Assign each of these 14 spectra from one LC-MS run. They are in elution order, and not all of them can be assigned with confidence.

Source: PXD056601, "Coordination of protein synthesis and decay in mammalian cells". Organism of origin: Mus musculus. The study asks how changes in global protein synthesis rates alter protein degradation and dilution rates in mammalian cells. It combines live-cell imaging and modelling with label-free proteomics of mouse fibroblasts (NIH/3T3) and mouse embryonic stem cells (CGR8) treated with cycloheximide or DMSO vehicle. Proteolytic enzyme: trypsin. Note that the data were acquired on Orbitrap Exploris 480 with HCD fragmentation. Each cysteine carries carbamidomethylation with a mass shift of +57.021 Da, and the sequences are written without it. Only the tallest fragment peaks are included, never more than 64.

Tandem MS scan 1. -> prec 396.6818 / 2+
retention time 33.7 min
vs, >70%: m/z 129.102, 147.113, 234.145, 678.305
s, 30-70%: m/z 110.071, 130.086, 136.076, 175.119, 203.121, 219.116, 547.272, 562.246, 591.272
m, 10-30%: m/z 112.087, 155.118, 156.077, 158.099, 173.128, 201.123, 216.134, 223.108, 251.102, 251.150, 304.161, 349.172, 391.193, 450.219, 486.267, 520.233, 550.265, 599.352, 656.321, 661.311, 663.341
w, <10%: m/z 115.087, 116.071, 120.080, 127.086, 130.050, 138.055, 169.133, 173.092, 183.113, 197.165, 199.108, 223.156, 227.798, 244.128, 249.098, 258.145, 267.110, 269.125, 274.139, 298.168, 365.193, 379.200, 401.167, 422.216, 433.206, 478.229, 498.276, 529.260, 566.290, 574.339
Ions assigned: no assignments
Match: no reliable match
Observed mass: 791.349 Da

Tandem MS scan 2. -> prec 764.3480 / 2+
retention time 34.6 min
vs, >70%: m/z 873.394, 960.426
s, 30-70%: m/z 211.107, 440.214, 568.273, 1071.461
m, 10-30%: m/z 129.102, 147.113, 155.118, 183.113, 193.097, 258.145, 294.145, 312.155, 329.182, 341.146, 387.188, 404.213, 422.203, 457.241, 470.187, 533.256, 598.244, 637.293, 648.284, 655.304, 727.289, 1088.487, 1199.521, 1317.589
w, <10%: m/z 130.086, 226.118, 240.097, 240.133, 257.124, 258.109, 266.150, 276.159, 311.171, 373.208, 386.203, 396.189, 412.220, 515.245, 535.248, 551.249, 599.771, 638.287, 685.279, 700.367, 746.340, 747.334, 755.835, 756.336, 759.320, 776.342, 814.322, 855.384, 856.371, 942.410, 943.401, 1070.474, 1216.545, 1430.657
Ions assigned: no assignments
Match: no reliable match
Observed mass: 1526.681 Da

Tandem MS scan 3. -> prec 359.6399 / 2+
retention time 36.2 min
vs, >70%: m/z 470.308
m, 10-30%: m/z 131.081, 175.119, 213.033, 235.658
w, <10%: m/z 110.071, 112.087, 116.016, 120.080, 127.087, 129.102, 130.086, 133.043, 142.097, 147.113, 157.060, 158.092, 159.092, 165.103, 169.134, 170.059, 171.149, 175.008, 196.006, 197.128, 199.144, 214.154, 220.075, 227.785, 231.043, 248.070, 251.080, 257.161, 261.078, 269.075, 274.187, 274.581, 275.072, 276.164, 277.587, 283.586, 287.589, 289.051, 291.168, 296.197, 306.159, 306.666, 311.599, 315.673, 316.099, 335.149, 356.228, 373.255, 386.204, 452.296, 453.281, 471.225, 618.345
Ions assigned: no assignments
Match: no reliable match
Observed mass: 717.265 Da

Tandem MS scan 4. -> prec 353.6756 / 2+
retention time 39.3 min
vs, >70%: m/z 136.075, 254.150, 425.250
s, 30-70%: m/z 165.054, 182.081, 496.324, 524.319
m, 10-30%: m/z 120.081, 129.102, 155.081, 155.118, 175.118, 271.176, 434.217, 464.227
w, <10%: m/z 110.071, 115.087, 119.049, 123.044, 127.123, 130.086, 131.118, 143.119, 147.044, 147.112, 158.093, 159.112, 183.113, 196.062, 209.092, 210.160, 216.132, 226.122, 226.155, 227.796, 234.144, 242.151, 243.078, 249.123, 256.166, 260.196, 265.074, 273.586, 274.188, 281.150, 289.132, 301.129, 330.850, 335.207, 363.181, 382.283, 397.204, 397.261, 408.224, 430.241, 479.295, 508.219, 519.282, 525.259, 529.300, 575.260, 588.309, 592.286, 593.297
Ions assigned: no assignments
Match: unknown
Observed mass: 705.337 Da

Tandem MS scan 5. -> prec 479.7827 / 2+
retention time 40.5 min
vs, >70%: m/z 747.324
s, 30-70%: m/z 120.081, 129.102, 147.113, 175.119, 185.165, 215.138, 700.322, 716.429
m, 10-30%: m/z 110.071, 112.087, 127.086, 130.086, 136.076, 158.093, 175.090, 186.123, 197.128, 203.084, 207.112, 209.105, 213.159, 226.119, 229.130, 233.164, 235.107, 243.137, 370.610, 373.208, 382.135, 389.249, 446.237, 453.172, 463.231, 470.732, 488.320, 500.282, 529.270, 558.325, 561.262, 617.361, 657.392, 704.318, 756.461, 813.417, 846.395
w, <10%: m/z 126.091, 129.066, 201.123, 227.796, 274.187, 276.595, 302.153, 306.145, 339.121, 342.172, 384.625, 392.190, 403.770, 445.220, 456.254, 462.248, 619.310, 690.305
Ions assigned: y1 (147.113), y3 (389.249), y4 (488.320), y5 (617.361), y6 (716.429), b2 (243.137), y1-H2O (129.102), y1-NH3 (130.086), a2 (215.138)
Match: EIVEVNKK [75%]; LEEVVNKK [5%]; something unlisted [20%]
The fragments do not clearly separate these candidates.
Observed mass: 957.551 Da
Another precursor seems to contribute: AMVVGKPEK [z=2] - b2 (203.084), b3 (302.153), y3 (373.208), y5 (558.325), y6 (657.392), y7 (756.461)

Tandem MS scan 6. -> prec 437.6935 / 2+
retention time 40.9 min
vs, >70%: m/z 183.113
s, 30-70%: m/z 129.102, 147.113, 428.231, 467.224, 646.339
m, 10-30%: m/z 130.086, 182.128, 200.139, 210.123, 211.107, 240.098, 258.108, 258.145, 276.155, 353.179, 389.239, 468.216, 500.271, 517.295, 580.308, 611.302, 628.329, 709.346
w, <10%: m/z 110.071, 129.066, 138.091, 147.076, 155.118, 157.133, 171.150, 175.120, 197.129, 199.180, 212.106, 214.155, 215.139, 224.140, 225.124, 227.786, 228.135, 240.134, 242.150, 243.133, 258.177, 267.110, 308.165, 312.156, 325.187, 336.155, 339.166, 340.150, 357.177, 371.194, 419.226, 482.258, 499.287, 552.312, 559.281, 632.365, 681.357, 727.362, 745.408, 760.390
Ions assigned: no assignments
Match: unassigned
Observed mass: 873.372 Da
Some peaks fit a peptide that may have been co-isolated: QVEQLEK [z=2] - y1 (147.113), b2 (228.135), y2 (276.155), b3 (357.177), y3 (389.239), y4 (517.295), y5 (646.339), b6 (727.362), y6 (745.408)

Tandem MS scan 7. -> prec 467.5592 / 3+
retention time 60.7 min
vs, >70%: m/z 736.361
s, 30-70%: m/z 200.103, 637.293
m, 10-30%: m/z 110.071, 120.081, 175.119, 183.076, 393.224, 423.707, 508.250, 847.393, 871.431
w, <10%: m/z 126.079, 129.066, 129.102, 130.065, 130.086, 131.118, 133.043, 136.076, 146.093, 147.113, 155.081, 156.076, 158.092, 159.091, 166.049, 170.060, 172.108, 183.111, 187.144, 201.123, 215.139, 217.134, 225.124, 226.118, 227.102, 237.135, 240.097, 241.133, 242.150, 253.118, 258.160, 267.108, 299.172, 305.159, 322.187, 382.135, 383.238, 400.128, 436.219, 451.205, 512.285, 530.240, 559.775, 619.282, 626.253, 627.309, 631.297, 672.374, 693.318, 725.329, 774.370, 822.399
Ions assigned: no assignments
Match: no reliable match
Observed mass: 1399.656 Da

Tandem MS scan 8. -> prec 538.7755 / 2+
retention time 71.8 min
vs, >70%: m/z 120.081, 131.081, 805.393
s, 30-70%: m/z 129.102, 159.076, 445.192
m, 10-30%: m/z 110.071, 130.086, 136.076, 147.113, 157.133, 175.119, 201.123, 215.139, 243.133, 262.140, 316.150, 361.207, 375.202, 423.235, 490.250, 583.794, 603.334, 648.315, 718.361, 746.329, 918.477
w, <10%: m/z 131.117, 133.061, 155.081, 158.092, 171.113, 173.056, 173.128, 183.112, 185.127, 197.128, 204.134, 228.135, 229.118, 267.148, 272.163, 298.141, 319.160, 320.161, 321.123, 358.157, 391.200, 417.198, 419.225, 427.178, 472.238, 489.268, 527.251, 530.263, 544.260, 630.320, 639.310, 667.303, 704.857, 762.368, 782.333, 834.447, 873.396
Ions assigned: y1 (175.119), y7 (718.361), y8 (805.393), y9 (918.477), b2 (159.076), b3 (272.163), y1-NH3 (158.092), a2 (131.081), p-NH3++ (530.263)
Match: ASLSRGADGSR [25%]; something unlisted [75%]
Observed mass: 1075.536 Da

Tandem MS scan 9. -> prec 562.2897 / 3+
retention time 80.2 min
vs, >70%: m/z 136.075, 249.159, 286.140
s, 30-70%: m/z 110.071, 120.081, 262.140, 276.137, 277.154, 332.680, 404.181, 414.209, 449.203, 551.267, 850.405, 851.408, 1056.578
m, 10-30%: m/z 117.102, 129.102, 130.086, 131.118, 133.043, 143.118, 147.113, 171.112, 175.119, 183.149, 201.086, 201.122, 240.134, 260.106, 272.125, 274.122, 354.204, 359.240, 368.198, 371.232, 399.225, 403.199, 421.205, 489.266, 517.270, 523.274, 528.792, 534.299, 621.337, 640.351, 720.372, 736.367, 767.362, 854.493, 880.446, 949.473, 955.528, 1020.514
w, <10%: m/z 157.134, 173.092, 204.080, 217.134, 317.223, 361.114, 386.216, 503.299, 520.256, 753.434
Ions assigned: no assignments
Match: not identified
Observed mass: 1683.847 Da
Some peaks fit a peptide that may have been co-isolated: RGEAHLAVNDFDLAR [z=3] - y1 (175.119), y3 (359.240), b4 (414.209), b5 (551.267), y5 (621.337), y6 (736.367), y7 (850.405), y8 (949.473), y9 (1020.514)

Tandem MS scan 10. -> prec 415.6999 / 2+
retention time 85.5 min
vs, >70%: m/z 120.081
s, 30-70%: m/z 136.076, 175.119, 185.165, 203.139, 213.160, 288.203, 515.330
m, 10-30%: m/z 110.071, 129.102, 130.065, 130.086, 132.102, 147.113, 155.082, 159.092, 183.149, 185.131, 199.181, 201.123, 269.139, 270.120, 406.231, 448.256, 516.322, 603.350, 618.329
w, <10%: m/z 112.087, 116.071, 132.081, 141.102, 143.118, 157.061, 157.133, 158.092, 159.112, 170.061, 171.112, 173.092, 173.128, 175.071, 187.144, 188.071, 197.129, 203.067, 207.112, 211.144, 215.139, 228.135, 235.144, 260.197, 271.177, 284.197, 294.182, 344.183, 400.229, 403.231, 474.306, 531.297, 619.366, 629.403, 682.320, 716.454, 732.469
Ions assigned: no assignments
Match: none found
Observed mass: 829.385 Da

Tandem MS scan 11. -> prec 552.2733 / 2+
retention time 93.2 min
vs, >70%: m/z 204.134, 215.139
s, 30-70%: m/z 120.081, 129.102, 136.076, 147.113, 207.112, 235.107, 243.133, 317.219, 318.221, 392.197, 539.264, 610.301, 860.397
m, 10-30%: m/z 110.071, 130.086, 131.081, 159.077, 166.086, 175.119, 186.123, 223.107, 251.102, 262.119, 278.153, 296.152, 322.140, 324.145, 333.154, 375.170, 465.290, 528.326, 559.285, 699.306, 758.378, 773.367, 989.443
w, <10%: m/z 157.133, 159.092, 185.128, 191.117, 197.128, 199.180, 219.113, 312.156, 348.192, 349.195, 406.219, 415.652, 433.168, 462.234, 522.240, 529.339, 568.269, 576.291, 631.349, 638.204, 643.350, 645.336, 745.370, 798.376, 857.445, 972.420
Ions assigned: no assignments
Match: unidentified
Observed mass: 1102.532 Da

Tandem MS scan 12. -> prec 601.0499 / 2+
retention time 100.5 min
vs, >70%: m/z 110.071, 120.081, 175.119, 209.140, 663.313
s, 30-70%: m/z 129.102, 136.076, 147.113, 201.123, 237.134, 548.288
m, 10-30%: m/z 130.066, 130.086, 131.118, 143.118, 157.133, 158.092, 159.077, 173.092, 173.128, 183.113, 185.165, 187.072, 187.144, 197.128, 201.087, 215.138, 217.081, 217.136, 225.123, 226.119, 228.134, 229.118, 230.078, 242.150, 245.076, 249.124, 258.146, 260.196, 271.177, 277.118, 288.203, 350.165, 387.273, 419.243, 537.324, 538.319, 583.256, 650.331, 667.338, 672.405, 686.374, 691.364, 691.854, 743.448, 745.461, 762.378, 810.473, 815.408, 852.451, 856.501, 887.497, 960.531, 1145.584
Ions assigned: no assignments
Match: no confident match
Observed mass: 1200.085 Da

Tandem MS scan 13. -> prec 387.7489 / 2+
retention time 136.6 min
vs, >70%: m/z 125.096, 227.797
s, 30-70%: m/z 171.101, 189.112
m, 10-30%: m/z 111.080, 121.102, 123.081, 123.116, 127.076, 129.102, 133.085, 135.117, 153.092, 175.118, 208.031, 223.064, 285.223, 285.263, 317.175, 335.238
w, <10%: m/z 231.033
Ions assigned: no assignments
Match: no reliable match
Observed mass: 773.483 Da

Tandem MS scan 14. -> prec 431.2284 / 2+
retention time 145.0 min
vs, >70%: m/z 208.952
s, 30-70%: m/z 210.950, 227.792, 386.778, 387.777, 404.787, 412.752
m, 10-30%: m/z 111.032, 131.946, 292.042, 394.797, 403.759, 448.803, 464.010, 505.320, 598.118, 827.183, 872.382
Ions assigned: no assignments
Match: unknown
Observed mass: 860.442 Da